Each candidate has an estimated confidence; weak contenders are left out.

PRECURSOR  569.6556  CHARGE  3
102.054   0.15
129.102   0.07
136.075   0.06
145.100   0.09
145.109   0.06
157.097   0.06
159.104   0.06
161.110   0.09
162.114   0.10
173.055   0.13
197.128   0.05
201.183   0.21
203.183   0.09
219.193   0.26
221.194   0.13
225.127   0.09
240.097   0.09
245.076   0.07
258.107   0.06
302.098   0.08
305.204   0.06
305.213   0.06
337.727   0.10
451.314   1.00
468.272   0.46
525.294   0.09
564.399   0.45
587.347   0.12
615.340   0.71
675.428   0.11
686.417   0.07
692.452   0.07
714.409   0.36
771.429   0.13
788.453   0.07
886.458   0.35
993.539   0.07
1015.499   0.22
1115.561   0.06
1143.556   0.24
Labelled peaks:
451.314,y_1 +K(itraq8)
564.399,y_2 +I
692.452,y_3 +Q
993.539,y_6 +GDE
468.272,b_1 +(itraq8)-Y
615.340,b_2 +F
714.409,b_3 +V
771.429,b_4 +G
886.458,b_5 +D
1015.499,b_6 +E
1143.556,b_7 +Q
675.428,y_3-NH3
587.347,a_2
686.417,a_3
1115.561,a_7
129.102,VG-CO internal
157.097,VG internal
173.055,GD internal
240.097,EQ-H2O internal
245.076,DE internal
258.107,EQ internal
302.098,GDE internal
102.054,Imm-E
136.075,Imm-Y
305.213,intact tag
Best match: (itraq8)-YFVGDEQIK(itraq8)
Probability correct: 99%
Other contenders: none found
Modifications: an iTRAQ 8-plex tag on the N-terminus and an iTRAQ 8-plex tag on K9 | Formula: C65[13C]14H123N17[15N]2O22 | Matched intensity: 77% | Bonds covered: 8 of 8 | Observed mass: 1705.945 Da | Residues whose order the peaks leave open: none

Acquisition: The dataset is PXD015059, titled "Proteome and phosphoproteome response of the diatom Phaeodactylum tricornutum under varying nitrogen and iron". Biological source: Phaeodactylum tricornutum. Experimental condition: material: cells; fraction: fraction 4. Which instrument? LTQ Orbitrap Velos.